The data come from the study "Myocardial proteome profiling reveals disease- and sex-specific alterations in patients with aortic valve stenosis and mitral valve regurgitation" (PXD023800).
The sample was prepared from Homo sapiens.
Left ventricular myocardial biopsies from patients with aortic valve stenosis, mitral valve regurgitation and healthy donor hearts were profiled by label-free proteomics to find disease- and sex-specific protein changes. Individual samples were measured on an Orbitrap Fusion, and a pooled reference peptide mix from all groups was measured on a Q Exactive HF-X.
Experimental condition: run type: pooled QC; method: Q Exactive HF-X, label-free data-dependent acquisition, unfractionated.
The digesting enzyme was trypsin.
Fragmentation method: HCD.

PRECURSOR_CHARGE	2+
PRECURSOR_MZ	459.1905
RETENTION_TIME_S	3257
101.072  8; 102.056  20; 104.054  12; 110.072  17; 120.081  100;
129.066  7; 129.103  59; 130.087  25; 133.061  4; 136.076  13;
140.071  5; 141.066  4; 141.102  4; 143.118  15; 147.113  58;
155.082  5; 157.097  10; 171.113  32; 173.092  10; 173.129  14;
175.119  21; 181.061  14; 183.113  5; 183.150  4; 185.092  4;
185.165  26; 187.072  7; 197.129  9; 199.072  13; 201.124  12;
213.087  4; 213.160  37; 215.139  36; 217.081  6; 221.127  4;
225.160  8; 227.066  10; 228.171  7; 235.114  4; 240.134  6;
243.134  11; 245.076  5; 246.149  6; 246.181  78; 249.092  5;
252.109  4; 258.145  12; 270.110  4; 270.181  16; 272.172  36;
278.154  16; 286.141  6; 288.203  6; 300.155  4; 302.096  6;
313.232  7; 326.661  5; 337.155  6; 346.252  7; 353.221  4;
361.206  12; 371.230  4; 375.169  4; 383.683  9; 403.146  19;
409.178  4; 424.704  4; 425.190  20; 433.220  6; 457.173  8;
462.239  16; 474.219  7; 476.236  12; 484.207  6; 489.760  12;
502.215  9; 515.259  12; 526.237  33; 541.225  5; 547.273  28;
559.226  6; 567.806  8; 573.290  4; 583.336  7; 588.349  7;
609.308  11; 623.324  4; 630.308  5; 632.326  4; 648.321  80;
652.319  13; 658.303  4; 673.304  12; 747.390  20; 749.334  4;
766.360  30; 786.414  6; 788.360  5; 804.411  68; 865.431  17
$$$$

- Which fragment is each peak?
  y1 147.113, y2 278.154, y3 425.190, y4 526.237, y5 673.304, y5²⁺ 337.155, b2 245.076, y1-H2O 129.103, y1-NH3 130.087, y4-CH4SO 462.239, y5-CH4SO 609.308, b2-H2O 227.066, a1 102.056, a2 217.081, imm. M 104.054, imm. F 120.081

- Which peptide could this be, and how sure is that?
  EDFTM(+15.99)MK
Match confidence: 0.95
Could also be: n/a